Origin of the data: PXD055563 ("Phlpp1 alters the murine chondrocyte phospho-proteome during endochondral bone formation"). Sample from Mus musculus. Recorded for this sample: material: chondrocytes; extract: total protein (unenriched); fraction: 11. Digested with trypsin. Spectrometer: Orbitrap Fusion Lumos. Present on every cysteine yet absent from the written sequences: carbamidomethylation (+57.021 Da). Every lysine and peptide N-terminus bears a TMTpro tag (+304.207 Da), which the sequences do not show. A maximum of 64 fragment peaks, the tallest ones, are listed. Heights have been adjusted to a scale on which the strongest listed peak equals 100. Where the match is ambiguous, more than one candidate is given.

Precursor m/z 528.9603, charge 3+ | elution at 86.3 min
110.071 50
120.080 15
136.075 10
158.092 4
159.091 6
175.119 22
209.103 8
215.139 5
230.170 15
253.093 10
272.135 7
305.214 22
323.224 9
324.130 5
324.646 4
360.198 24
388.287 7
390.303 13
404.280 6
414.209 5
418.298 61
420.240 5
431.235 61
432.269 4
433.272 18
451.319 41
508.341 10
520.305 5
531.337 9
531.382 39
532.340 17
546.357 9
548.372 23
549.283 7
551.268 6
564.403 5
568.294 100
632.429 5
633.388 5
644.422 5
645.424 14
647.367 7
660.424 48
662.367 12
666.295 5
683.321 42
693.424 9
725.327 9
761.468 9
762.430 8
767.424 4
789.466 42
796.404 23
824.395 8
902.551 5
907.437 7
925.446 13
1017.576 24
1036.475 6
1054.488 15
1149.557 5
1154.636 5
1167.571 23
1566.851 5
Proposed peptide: LLEELDHAANR, 0.99
PTMs: only the fixed ones
Chemical formula: C62[13C]7H114N18[15N]2O22
Theoretical neutral mass: 1583.8592 Da
Error: -0.1 ppm
Explained intensity: 69%
Organism: Mus musculus
Order taken from the database: A9-N10
Explained peaks: Imm-H at 110.071 | y1-NH3+ at 158.092 | y1+ at 175.119 | internal HA at 209.103 | internal DH at 253.093 | y2-NH3+ at 272.135 | intact tag at 305.214 | internal DHA at 324.130 | y3+ at 360.198 | a1+ at 390.303 | y4-NH3+ at 414.209 | b1+ at 418.298 | y4+ at 431.235 | b2+ at 531.382 | y5-NH3+ at 551.268 | y5+ at 568.294 | a3+ at 632.429 | b3+ at 660.424 | y6-NH3+ at 666.295 | y6+ at 683.321 | a4+ at 761.468 | b4+ at 789.466 | y7+ at 796.404 | b5+ at 902.551 | y8-H2O+ at 907.437 | y8+ at 925.446 | b6+ at 1017.576 | y9-H2O+ at 1036.475 | y9+ at 1054.488 | y10-H2O+ at 1149.557 | b7+ at 1154.636 | y10+ at 1167.571